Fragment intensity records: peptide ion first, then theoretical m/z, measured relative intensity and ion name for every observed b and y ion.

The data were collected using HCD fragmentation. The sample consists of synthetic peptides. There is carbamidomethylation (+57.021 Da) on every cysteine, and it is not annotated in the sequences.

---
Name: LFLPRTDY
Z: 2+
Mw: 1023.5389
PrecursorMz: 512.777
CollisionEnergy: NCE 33
masses: [182.081, 261.160, 326.158, 374.244, 382.701, 554.257, 651.310, 764.394, 843.472, 911.462]
heights: [4, 48, 4, 1, 2, 3, 100, 65, 2, 22]
label: ["y1", "b2", "y5²⁺", "b3", "y6²⁺", "y4", "y5", "y6", "b7", "y7"]

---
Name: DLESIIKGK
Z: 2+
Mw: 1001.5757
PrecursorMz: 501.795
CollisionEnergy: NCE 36
masses: [147.113, 204.134, 229.118, 279.702, 323.218, 332.229, 358.161, 387.740, 445.193, 445.313, 558.397, 645.429, 774.472]
heights: [25, 54, 100, 2, 2, 91, 16, 2, 10, 56, 23, 80, 70]
label: ["y1", "y2", "b2", "y5²⁺", "y6²⁺", "y3", "b3", "y7²⁺", "b4", "y4", "y5", "y6", "y7"]

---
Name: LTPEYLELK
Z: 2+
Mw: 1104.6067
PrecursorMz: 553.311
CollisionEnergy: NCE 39
masses: [147.113, 215.139, 260.197, 389.239, 446.245, 502.324, 604.298, 665.387, 717.382, 794.429, 891.482, 992.530]
heights: [72, 80, 100, 48, 69, 41, 27, 90, 15, 68, 50, 2]
label: ["y1", "b2", "y2", "y3", "y7²⁺", "y4", "b5", "y5", "b6", "y6", "y7", "y8"]

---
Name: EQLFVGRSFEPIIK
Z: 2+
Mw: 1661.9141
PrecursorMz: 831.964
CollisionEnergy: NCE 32
masses: [147.113, 258.108, 260.197, 371.193, 373.281, 470.334, 518.261, 597.301, 617.329, 645.828, 646.872, 702.370, 703.414, 758.912, 767.443, 830.452, 833.477, 917.484, 989.578, 1046.599, 1064.552, 1145.668, 1193.595, 1290.648, 1292.736, 1403.732, 1405.820, 1516.816]
heights: [45, 41, 73, 22, 3, 60, 8, 13, 6, 23, 5, 6, 8, 4, 11, 6, 2, 4, 2, 21, 12, 15, 100, 4, 18, 50, 11, 18]
label: ["y1", "b2", "y2", "b3", "y3", "y4", "b4", "b10²⁺", "b5", "b11²⁺", "y11²⁺", "b12²⁺", "y12²⁺", "b13²⁺", "y13²⁺", "b7", "y7", "b8", "y8", "y9", "b9", "y10", "b10", "b11", "y11", "b12", "y12", "b13"]

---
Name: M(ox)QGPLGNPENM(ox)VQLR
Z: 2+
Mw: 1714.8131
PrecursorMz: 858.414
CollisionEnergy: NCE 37
masses: [175.119, 276.101, 288.203, 333.123, 416.262, 501.755, 515.330, 543.260, 662.365, 692.356, 776.408, 905.451, 1002.504, 1116.547, 1173.568, 1286.652, 1383.705, 1440.726]
heights: [33, 64, 21, 46, 28, 21, 21, 5, 8, 5, 21, 8, 100, 15, 33, 8, 10, 10]
label: ["y1", "b2", "y2", "b3", "y3", "y8²⁺", "y4", "b5", "y5", "y12²⁺", "y6", "y7", "y8", "y9", "y10", "y11", "y12", "y13"]

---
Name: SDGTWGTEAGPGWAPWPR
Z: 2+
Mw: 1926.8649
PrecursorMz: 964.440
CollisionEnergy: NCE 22
masses: [175.119, 260.088, 272.172, 361.135, 458.251, 547.215, 555.304, 604.236, 626.341, 691.336, 705.284, 784.376, 812.420, 834.326, 834.900, 863.410, 905.364, 962.385, 966.494, 1023.516, 1059.438, 1094.553, 1116.459, 1223.596, 1302.539, 1324.643, 1373.576, 1381.665, 1470.628, 1567.744, 1656.708]
heights: [5, 2, 45, 15, 5, 13, 100, 5, 98, 2, 6, 36, 10, 14, 4, 9, 25, 16, 65, 100, 1, 61, 4, 34, 21, 21, 25, 57, 2, 10, 10]
label: ["y1", "b3", "y2", "b4", "y3", "b5", "y4", "b6", "y5", "y13²⁺", "b7", "y14²⁺", "y6", "b8", "y15²⁺", "y16²⁺", "b9", "b10", "y8", "y9", "b11", "y10", "b12", "y11", "b13", "y12", "b14", "y13", "b15", "y14", "b16"]

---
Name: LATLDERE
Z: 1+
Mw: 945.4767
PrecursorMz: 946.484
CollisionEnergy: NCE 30
masses: [185.128, 286.176, 304.162, 433.204, 514.287, 548.231, 661.315, 762.363, 799.431]
heights: [3, 9, 27, 100, 4, 5, 2, 2, 12]
label: ["b2", "b3", "y2", "y3", "b5", "y4", "y5", "y6", "b7"]

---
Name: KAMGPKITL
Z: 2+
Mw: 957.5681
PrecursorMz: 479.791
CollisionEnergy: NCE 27
masses: [132.102, 200.139, 233.150, 331.180, 363.720, 388.201, 414.244, 485.254, 571.381, 613.349, 628.403, 726.433, 759.443, 827.481, 830.480]
heights: [25, 17, 100, 13, 11, 7, 47, 11, 19, 43, 20, 78, 64, 22, 73]
label: ["y1", "b2", "y2", "b3", "b7²⁺", "b4", "b8²⁺", "b5", "y5", "b6", "y6", "b7", "y7", "b8", "y8"]

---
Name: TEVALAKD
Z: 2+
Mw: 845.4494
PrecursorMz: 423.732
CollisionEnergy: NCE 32
masses: [134.045, 231.098, 262.140, 330.166, 333.177, 401.203, 446.261, 517.298, 616.366, 745.409]
heights: [3, 100, 59, 9, 48, 5, 24, 42, 41, 6]
label: ["y1", "b2", "y2", "b3", "y3", "b4", "y4", "y5", "y6", "y7"]

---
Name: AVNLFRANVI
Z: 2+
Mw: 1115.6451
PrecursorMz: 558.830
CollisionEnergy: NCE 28
masses: [132.102, 171.113, 231.170, 285.156, 386.727, 398.240, 443.748, 473.777, 493.283, 523.311, 572.352, 701.409, 719.420, 772.446, 832.504, 886.489, 946.547, 985.558]
heights: [22, 48, 14, 52, 1, 10, 16, 5, 11, 2, 16, 9, 72, 6, 31, 46, 100, 25]
label: ["y1", "b2", "y2", "b3", "b7²⁺", "b4", "b8²⁺", "y8²⁺", "b9²⁺", "y9²⁺", "y5", "b6", "y6", "b7", "y7", "b8", "y8", "b9"]

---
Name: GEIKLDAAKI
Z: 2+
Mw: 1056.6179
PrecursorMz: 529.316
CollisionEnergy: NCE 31
masses: [132.102, 187.071, 260.197, 300.155, 331.234, 379.742, 402.271, 436.284, 517.298, 541.334, 630.382, 656.361, 727.398, 758.477, 798.436, 871.561, 926.531]
heights: [14, 36, 48, 23, 10, 19, 24, 58, 21, 22, 40, 29, 31, 41, 100, 13, 12]
label: ["y1", "b2", "y2", "b3", "y3", "y7²⁺", "y4", "y8²⁺", "y5", "b5", "y6", "b6", "b7", "y7", "b8", "y8", "b9"]